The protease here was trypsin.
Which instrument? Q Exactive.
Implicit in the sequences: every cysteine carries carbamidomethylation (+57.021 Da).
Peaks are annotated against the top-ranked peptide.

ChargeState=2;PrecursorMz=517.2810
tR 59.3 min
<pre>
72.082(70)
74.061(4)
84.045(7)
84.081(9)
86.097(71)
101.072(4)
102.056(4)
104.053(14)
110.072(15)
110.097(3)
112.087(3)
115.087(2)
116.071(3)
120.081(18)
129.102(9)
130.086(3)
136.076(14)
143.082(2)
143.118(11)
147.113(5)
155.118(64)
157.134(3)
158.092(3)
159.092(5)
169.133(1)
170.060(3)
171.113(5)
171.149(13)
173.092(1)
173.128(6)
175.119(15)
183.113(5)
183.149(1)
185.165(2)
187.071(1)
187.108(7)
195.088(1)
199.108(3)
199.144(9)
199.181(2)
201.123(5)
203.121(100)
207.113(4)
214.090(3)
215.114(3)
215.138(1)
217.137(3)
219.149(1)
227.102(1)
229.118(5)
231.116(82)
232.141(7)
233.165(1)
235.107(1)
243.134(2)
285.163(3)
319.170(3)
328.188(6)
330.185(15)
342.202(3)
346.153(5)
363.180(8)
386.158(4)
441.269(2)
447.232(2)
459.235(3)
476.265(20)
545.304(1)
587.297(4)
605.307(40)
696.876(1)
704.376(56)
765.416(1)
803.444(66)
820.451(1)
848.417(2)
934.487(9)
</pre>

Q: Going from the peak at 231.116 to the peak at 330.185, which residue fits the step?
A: A difference of 99.069 is observed; it matches valine (V), residue mass 99.068.

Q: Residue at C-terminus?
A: The residue is arginine (R).

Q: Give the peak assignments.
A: 175.12 is y1 +R, 232.14 is y2 +G, 363.18 is y3 +M, 476.27 is y4 +I, 605.31 is y5 +E, 704.38 is y6 +V, 803.44 is y7 +V, 934.49 is y8 +M, 231.12 is b2 +VM, 330.19 is b3 +V, 158.09 is y1-NH3, 215.11 is y2-NH3, 346.15 is y3-NH3, 459.24 is y4-NH3, 587.30 is y5-H2O, 203.12 is a2, 171.15 is internal VV-CO, 199.14 is internal VV, 201.12 is internal VE-CO, 215.14 is internal EI-CO, 229.12 is internal VE, 243.13 is internal EI, 328.19 is internal VVE, 342.20 is internal VEI, 441.27 is internal VVEI, 72.08 is imm. V, 84.05 is imm. E-H2O, 86.10 is imm. L/I, 102.06 is imm. E, 104.05 is imm. M, 112.09 is imm. R-NH3

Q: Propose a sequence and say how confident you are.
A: VMVVEIMGR (confident, 99%)

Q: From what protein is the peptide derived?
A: ATP-dependent 6-phosphofructokinase (pfkA, Q1D577), residues 175 to 183.

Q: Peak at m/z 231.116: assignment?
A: mz=231.116; ion=b2; description=the first 2 residues (VM), charge 1+

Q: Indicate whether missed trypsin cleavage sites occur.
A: No, none.